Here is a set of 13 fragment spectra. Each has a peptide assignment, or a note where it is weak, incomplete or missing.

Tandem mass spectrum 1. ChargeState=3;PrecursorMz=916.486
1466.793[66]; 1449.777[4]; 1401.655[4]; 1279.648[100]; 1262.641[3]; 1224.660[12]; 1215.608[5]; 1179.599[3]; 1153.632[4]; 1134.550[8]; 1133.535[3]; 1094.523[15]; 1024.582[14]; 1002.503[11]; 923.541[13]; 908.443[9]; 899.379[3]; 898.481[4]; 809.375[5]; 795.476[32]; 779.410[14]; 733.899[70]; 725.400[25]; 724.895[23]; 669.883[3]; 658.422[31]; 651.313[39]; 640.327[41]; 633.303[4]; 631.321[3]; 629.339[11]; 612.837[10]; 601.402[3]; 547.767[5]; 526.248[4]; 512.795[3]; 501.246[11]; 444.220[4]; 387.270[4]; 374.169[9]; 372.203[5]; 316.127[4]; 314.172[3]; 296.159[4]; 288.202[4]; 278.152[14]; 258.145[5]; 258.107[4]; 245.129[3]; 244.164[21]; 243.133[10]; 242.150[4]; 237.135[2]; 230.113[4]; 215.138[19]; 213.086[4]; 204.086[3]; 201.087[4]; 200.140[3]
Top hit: none found

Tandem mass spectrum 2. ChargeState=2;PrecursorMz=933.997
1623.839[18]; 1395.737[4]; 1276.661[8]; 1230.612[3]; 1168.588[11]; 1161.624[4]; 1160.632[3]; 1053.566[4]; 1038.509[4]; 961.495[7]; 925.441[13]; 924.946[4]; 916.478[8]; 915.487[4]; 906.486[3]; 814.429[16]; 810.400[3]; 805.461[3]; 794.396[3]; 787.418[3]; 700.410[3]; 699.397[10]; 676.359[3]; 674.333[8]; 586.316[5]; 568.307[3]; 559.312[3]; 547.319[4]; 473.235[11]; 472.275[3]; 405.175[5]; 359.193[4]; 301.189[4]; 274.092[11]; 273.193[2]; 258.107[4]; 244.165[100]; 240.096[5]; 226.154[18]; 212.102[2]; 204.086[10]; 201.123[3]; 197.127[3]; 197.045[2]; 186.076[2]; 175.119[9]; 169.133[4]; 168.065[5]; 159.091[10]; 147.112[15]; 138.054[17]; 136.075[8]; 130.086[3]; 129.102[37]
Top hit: KAGTDLLN(deam)FLSSFIDPK
ID confidence: 0.99
Molecular formula: C86H135N19O27
Monoisotopic mass: 1865.9775 Da
Matched intensity: 60%
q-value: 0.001
Ions assigned: 147.112 -> y1, 244.165 -> y2, 359.193 -> y3, 472.275 -> y4, 906.486 -> y8, 1053.566 -> y9, 1168.588 -> y10, 473.235 -> b5, 586.316 -> b6, 699.397 -> b7, 814.429 -> b8, 961.495 -> b9, 1161.624 -> b11, 1623.839 -> b15, 129.102 -> y1-H2O, 130.086 -> y1-NH3, 226.154 -> y2-H2O, 568.307 -> b6-H2O, 201.123 -> int(LS)

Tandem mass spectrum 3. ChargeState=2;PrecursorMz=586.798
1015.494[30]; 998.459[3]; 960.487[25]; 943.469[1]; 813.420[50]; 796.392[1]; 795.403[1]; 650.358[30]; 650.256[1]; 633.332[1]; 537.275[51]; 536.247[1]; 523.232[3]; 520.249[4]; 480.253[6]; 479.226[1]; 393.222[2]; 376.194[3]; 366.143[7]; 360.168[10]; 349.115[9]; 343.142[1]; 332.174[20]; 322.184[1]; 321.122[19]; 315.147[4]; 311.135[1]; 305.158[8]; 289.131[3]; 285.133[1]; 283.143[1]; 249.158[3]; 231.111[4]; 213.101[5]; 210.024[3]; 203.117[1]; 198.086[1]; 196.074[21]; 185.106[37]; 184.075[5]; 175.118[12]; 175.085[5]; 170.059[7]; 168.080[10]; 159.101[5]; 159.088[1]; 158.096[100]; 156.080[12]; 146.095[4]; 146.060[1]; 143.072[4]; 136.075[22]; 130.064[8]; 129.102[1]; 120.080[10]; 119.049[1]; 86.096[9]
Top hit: (+26)-WFYIGSAFR
ID confidence: 0.75
Ions assigned: 175.118 -> y1, 322.184 -> y2, 393.222 -> y3, 480.253 -> y4, 537.275 -> y5, 650.358 -> y6, 813.420 -> y7, 960.487 -> y8, 213.101 -> b1, 360.168 -> b2, 523.232 -> b3, 305.158 -> y2-NH3, 376.194 -> y3-NH3, 520.249 -> y5-NH3, 633.332 -> y6-NH3, 795.403 -> y7-H2O, 796.392 -> y7-NH3, 943.469 -> y8-NH3, 185.106 -> a1, 332.174 -> a2, 283.143 -> int(FY-CO), 311.135 -> int(FY), 86.096 -> immonium L/I, 120.080 -> immonium F, 136.075 -> immonium Y, 159.088 -> immonium W

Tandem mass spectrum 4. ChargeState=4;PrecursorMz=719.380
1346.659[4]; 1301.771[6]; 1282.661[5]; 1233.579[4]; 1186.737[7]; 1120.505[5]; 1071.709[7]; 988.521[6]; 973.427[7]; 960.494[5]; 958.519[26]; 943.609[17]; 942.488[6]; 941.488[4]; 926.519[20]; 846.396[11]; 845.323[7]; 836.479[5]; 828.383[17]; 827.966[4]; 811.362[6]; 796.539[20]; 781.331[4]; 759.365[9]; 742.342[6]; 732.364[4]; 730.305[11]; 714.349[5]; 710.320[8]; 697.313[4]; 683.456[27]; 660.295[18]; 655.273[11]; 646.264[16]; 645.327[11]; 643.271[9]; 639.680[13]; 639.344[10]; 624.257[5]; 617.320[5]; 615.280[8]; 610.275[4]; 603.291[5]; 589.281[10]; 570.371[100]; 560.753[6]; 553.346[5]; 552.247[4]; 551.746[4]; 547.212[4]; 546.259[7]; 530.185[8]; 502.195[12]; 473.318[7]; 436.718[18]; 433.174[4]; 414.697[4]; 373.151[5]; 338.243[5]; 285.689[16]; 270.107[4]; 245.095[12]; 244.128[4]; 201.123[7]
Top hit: NPN(deam)GYLVSIPM(ox)QELDDKFIIPGLKR
ID confidence: 0.80
Next best: NPN(deam)GYLVSIP(ox)MQELDDKFIIPGLKR - 0.15
Ions assigned, taking the likeliest candidate: 473.318 -> y4, 570.371 -> y5, 285.689 -> y5 2+, 683.456 -> y6, 796.539 -> y7, 943.609 -> y8, 1071.709 -> y9, 1186.737 -> y10, 1301.771 -> y11, 836.479 -> y14 2+, 958.519 -> y16 2+, 639.344 -> y16 3+, 547.212 -> b5, 660.295 -> b6, 759.365 -> b7, 846.396 -> b8, 553.346 -> y5-NH3, 827.966 -> y14-NH3 2+, 926.519 -> y16-CH4SO 2+, 530.185 -> b5-NH3, 643.271 -> b6-NH3, 742.342 -> b7-NH3, 828.383 -> b8-H2O, 201.123 -> int(SI), 244.128 -> int(DK), 245.095 -> int(PM(ox)), 270.107 -> int(PN(deam)G), 373.151 -> int(PM(ox)Q), 433.174 -> int(PN(deam)GY), 502.195 -> int(PM(ox)QE), 546.259 -> int(PN(deam)GYL), 615.280 -> int(PM(ox)QEL), 645.327 -> int(PN(deam)GYLV), 730.305 -> int(PM(ox)QELD), 639.680 -> y16 3+ isotope

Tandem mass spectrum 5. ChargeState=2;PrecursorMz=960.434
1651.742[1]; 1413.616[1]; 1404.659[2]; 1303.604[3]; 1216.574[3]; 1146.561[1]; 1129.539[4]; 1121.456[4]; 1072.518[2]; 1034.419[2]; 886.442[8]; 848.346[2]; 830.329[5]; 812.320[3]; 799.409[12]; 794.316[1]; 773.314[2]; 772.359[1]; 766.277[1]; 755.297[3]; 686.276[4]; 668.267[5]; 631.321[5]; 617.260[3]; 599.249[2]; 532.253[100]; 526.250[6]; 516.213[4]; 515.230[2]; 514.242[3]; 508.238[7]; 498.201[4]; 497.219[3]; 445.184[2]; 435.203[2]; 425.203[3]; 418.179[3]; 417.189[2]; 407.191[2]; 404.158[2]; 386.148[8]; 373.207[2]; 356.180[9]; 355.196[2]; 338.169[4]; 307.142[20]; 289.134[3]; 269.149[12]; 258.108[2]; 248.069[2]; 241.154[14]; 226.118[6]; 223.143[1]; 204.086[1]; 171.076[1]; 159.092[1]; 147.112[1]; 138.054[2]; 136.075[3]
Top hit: (+26)-ELSC(cam)TSSGWSPAVPQC(cam)K
ID confidence: 0.85
Monoisotopic mass: 1918.8553 Da
Matched intensity: 83%
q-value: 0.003
Ions assigned: 147.112 -> y1, 307.142 -> y2, 435.203 -> y3, 532.253 -> y4, 631.321 -> y5, 799.409 -> y7, 886.442 -> y8, 1072.518 -> y9, 1129.539 -> y10, 1216.574 -> y11, 1303.604 -> y12, 1404.659 -> y13, 269.149 -> b2, 356.180 -> b3, 516.213 -> b4, 617.260 -> b5, 848.346 -> b8, 1034.419 -> b9, 1121.456 -> b10, 289.134 -> y2-H2O, 417.189 -> y3-H2O, 418.179 -> y3-NH3, 514.242 -> y4-H2O, 515.230 -> y4-NH3, 338.169 -> b3-H2O, 498.201 -> b4-H2O, 599.249 -> b5-H2O, 686.276 -> b6-H2O, 773.314 -> b7-H2O, 830.329 -> b8-H2O, 241.154 -> a2, 226.118 -> int(PQ), 248.069 -> int(SC(cam)), 355.196 -> int(SPAV), 386.148 -> int(PQC(cam)), 159.092 -> immonium W

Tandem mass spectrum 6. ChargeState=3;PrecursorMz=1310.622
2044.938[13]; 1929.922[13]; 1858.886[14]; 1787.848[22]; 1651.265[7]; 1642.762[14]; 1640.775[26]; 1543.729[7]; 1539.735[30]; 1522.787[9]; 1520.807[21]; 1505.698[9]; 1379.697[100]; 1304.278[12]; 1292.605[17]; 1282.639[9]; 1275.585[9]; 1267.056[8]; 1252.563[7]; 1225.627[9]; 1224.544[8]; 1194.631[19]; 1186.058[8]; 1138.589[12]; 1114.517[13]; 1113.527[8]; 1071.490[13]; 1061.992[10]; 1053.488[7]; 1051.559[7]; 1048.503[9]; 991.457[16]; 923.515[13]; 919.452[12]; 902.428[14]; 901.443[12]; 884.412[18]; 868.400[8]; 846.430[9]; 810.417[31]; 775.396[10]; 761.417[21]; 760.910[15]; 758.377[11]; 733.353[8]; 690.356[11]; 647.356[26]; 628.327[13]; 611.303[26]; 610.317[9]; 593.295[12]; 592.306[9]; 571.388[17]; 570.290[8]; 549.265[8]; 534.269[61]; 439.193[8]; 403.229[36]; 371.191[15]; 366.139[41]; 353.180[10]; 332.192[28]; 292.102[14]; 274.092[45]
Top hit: QLEKEFGSPDGVC(cam)LHSVDAAFTC(cam)PGSSQLYIMAGQK picked at isotope +2
ID confidence: 0.99
Molecular formula: C170H263N45O56S3
Monoisotopic mass: 3926.8277 Da
Matched intensity: 66%
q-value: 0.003
Ions assigned: 332.192 -> y3, 403.229 -> y4, 534.269 -> y5, 647.356 -> y6, 810.417 -> y7, 923.515 -> y8, 1051.559 -> y9, 1138.589 -> y10, 1225.627 -> y11, 1282.639 -> y12, 1379.697 -> y13, 690.356 -> y13 2+, 1539.735 -> y14, 1640.775 -> y15, 1787.848 -> y16, 1858.886 -> y17, 1929.922 -> y18, 2044.938 -> y19, 371.191 -> b3, 628.327 -> b5, 775.396 -> b6, 919.452 -> b8, 353.180 -> b3-H2O, 610.317 -> b5-H2O, 611.303 -> b5-NH3, 758.377 -> b6-NH3, 901.443 -> b8-H2O, 902.428 -> b8-NH3, 1113.527 -> b10-H2O, 1114.517 -> b10-NH3, 1543.729 -> b14-NH3, 884.412 -> b16-NH3 2+, 991.457 -> b18-NH3 2+, 1061.992 -> b20-H2O 2+, 1186.058 -> b22-H2O 2+, 1304.278 -> parent-NH3 3+, 439.193 -> int(HSVD), 570.290 -> int(PGSSQL)

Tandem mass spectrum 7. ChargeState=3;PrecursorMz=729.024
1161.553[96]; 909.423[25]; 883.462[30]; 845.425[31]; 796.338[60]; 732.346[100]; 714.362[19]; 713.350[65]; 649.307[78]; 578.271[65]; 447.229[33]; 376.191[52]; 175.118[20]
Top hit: GRDGVIDLGYDLLM(ox)AMAGGSR picked at isotope +2
ID confidence: 0.99
Molecular formula: C91H151N27O31S2
Monoisotopic mass: 2182.0511 Da
Matched intensity: 97%
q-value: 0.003
Ions assigned: 175.118 -> y1, 376.191 -> y4, 447.229 -> y5, 578.271 -> y6, 649.307 -> y7, 796.338 -> y8, 909.423 -> y9, 713.350 -> b7, 883.462 -> b9, 1161.553 -> b11, 732.346 -> y8-CH4SO, 845.425 -> y9-CH4SO

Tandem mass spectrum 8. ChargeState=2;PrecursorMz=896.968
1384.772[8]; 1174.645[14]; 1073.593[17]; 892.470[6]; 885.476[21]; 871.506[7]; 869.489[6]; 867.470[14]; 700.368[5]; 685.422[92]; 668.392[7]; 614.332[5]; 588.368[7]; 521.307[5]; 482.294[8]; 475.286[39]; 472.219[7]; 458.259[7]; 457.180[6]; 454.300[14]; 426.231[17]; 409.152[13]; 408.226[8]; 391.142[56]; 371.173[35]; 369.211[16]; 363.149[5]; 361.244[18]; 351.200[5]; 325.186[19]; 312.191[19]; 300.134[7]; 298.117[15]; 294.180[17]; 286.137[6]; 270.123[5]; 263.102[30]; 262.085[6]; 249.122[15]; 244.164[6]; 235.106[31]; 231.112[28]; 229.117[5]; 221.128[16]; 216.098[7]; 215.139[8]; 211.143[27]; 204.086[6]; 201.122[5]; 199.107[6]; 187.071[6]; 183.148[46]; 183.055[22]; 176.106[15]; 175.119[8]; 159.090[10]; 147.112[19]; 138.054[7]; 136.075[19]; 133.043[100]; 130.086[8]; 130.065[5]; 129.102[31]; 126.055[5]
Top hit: FTC(cam)PLTGLW(diox)PINTLK
ID confidence: 0.70
Ions assigned: 147.112 -> y1, 361.244 -> y3, 475.286 -> y4, 588.368 -> y5, 685.422 -> y6, 1073.593 -> y9, 1174.645 -> y10, 1384.772 -> y12, 249.122 -> b2, 409.152 -> b3, 129.102 -> y1-H2O, 130.086 -> y1-NH3, 458.259 -> y4-NH3, 668.392 -> y6-NH3, 885.476 -> y7-H2O, 231.112 -> b2-H2O, 391.142 -> b3-H2O, 221.128 -> a2, 294.180 -> int(PLT-H2O), 312.191 -> int(PLT), 325.186 -> int(PIN), 369.211 -> int(PLTG), 371.173 -> int(C(cam)PL), 426.231 -> int(PINT), 472.219 -> int(TC(cam)PL), 482.294 -> int(PLTGL), 700.368 -> int(PLTGLW(diox)), 133.043 -> immonium C(cam), 159.090 -> immonium W

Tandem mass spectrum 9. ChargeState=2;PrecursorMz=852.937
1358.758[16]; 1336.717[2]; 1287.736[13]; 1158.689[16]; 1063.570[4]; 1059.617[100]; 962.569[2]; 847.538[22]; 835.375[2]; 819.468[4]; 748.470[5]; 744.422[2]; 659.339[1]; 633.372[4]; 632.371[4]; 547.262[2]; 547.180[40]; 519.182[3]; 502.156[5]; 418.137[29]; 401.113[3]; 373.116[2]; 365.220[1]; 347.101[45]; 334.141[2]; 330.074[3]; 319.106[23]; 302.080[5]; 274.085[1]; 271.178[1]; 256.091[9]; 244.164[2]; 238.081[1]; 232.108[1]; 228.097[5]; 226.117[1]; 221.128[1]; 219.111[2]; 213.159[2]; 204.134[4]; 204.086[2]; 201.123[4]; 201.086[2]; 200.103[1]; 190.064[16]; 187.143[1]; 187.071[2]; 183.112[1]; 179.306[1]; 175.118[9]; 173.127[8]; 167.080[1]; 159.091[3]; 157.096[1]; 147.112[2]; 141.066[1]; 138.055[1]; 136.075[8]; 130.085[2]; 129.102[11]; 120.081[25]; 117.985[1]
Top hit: (cam)-C(cam)EAEVPDVSFLLLR
ID confidence: 0.65
Next best: C(cam)E(cam)AEVPDVSFLLLR - 0.05
Ions assigned, taking the likeliest candidate: 175.118 -> y1, 748.470 -> y6, 847.538 -> y7, 962.569 -> y8, 1059.617 -> y9, 1158.689 -> y10, 1287.736 -> y11, 1358.758 -> y12, 347.101 -> b2, 418.137 -> b3, 547.180 -> b4, 271.178 -> y2-NH3, 190.064 -> a1, 319.106 -> a2, 519.182 -> a4, 201.086 -> int(EA), 659.339 -> int(PDVSFL), 120.081 -> immonium F

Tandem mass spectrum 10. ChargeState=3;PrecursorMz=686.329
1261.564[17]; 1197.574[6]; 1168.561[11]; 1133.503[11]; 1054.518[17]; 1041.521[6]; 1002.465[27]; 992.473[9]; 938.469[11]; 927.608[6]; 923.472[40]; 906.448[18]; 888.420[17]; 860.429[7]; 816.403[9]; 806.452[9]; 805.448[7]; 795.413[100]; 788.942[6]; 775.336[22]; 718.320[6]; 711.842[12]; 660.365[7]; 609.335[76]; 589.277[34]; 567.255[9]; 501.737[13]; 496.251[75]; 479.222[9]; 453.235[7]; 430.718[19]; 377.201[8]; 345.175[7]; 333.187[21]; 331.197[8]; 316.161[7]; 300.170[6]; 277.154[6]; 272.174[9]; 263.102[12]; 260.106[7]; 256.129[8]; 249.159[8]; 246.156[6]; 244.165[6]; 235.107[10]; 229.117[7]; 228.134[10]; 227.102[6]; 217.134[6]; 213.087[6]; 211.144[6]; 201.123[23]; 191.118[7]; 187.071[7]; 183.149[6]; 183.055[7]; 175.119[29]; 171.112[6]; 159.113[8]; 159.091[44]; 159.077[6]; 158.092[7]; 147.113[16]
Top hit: ADIRDM(ox)GLNMQWLYSAR picked at isotope +1
ID confidence: 0.99
Molecular formula: C88H138N26O27S2
Monoisotopic mass: 2054.9666 Da
Matched intensity: 73%
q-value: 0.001
Ions assigned: 175.119 -> y1, 246.156 -> y2, 333.187 -> y3, 496.251 -> y4, 609.335 -> y5, 795.413 -> y6, 923.472 -> y7, 1054.518 -> y8, 1168.561 -> y9, 187.071 -> b2, 718.320 -> b6, 775.336 -> b7, 888.420 -> b8, 1002.465 -> b9, 501.737 -> b9 2+, 1133.503 -> b10, 567.255 -> b10 2+, 1261.564 -> b11, 158.092 -> y1-NH3, 316.161 -> y3-NH3, 479.222 -> y4-NH3, 906.448 -> y7-NH3, 453.235 -> y7-H2O 2+, 938.469 -> b9-CH4SO, 159.077 -> a2, 860.429 -> a8, 171.112 -> int(GL), 201.123 -> int(DI-CO), 228.134 -> int(LN), 229.117 -> int(DI), 249.159 -> int(LY-CO), 260.106 -> int(MQ), 272.174 -> int(WL-CO), 277.154 -> int(LY), 300.170 -> int(WL), 159.091 -> immonium W

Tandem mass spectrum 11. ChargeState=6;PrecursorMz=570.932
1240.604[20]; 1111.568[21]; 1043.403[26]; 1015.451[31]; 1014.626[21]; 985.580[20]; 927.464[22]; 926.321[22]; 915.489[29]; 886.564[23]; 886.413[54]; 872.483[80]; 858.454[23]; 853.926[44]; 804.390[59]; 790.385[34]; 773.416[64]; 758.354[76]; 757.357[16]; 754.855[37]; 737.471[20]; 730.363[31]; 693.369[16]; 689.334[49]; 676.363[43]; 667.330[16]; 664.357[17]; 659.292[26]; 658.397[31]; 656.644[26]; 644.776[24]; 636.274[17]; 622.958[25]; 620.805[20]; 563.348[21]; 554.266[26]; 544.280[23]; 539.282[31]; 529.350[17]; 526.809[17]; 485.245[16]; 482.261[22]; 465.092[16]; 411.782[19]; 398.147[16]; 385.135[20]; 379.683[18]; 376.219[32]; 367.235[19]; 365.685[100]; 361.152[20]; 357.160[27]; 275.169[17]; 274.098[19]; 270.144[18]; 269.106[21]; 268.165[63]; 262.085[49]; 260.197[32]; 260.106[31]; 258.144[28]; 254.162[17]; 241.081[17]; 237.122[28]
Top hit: VDRNSWQEGDTYTC(cam)VVMHEALHNHYTQK picked at isotope +2
ID confidence: 0.99
Molecular formula: C146H216N44O48S2
Monoisotopic mass: 3417.5255 Da
Matched intensity: 42%
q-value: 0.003
Ions assigned: 275.169 -> y2, 376.219 -> y3, 539.282 -> y4, 270.144 -> y4 2+, 790.385 -> y6, 1111.568 -> y9, 1240.604 -> y10, 620.805 -> y10 2+, 689.334 -> y11 2+, 754.855 -> y12 2+, 804.390 -> y13 2+, 853.926 -> y14 2+, 622.958 -> y15 3+, 656.644 -> y16 3+, 485.245 -> b4, 758.354 -> b6, 379.683 -> b6 2+, 886.413 -> b7, 1015.451 -> b8, 644.776 -> b11 2+, 258.144 -> y2-NH3, 554.266 -> b5-H2O, 636.274 -> b11-NH3 2+, 730.363 -> a6, 361.152 -> int(TC(cam)V), 398.147 -> int(MHE)

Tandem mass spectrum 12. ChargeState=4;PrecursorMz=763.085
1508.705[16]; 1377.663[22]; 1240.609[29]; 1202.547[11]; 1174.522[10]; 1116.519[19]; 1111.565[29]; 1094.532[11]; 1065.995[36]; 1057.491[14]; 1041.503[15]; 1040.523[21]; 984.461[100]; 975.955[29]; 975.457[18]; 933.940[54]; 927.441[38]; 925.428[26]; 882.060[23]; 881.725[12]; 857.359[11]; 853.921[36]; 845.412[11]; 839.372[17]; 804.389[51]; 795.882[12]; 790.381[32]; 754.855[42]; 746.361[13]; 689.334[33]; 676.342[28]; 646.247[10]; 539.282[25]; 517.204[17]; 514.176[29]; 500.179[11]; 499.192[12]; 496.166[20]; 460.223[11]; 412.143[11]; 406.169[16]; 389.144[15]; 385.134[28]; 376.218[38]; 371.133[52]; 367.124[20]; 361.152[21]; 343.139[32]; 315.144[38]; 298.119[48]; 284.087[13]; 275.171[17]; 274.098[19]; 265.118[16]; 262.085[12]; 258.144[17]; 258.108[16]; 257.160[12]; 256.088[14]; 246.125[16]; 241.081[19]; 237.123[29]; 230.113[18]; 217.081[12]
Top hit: N(deam)SWQEGDTYTC(cam)VVMHEALHNHYTQK
ID confidence: 0.95
Molecular formula: C131H189N37O44S2
Monoisotopic mass: 3048.3131 Da
Matched intensity: 73%
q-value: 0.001
Ions assigned: 275.171 -> y2, 376.218 -> y3, 539.282 -> y4, 676.342 -> y5, 790.381 -> y6, 927.441 -> y7, 1040.523 -> y8, 1111.565 -> y9, 1240.609 -> y10, 1377.663 -> y11, 689.334 -> y11 2+, 1508.705 -> y12, 754.855 -> y12 2+, 804.389 -> y13 2+, 853.921 -> y14 2+, 933.940 -> y15 2+, 984.461 -> y16 2+, 1065.995 -> y17 2+, 1116.519 -> y18 2+, 1202.547 -> y20 2+, 389.144 -> b3, 517.204 -> b4, 646.247 -> b5, 257.160 -> y2-H2O, 258.144 -> y2-NH3, 1094.532 -> y9-NH3, 795.882 -> y13-NH3 2+, 845.412 -> y14-NH3 2+, 925.428 -> y15-NH3 2+, 975.457 -> y16-H2O 2+, 975.955 -> y16-NH3 2+, 371.133 -> b3-H2O, 499.192 -> b4-H2O, 500.179 -> b4-NH3, 361.152 -> a3, 217.081 -> int(DT), 230.113 -> int(TQ), 237.123 -> int(TY-CO), 258.108 -> int(QE), 262.085 -> int(TC(cam)), 265.118 -> int(TY), 315.144 -> int(WQ), 460.223 -> int(TC(cam)VV)

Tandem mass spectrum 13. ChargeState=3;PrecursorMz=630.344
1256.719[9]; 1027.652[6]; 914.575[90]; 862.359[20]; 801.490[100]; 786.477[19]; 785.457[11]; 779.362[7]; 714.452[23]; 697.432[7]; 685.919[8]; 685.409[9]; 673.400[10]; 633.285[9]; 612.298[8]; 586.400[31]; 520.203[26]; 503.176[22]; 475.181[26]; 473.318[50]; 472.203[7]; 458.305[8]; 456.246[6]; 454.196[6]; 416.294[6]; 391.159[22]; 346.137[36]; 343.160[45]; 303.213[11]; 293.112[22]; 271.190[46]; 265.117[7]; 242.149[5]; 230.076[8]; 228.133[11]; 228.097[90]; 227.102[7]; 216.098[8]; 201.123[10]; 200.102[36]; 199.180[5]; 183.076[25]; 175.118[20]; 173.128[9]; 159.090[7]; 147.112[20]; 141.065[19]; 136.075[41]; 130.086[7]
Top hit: (+26)-SNYELNDILSQLGIRK
ID confidence: 0.90
Monoisotopic mass: 1888.0054 Da
Matched intensity: 74%
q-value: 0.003
Ions assigned: 147.112 -> y1, 303.213 -> y2, 416.294 -> y3, 473.318 -> y4, 586.400 -> y5, 714.452 -> y6, 801.490 -> y7, 914.575 -> y8, 1027.652 -> y9, 1256.719 -> y11, 685.409 -> y12 2+, 228.097 -> b2, 391.159 -> b3, 520.203 -> b4, 633.285 -> b5, 862.359 -> b7, 130.086 -> y1-NH3, 697.432 -> y6-NH3, 503.176 -> b4-NH3, 200.102 -> a2, 173.128 -> int(LS-CO), 201.123 -> int(LS), 216.098 -> int(SQ), 228.133 -> int(LN), 230.076 -> int(ND), 242.149 -> int(QL), 265.117 -> int(YE-CO), 293.112 -> int(YE), 343.160 -> int(LND), 456.246 -> int(LNDI), 472.203 -> int(ELND), 136.075 -> immonium Y

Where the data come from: Digestion protease: trypsin.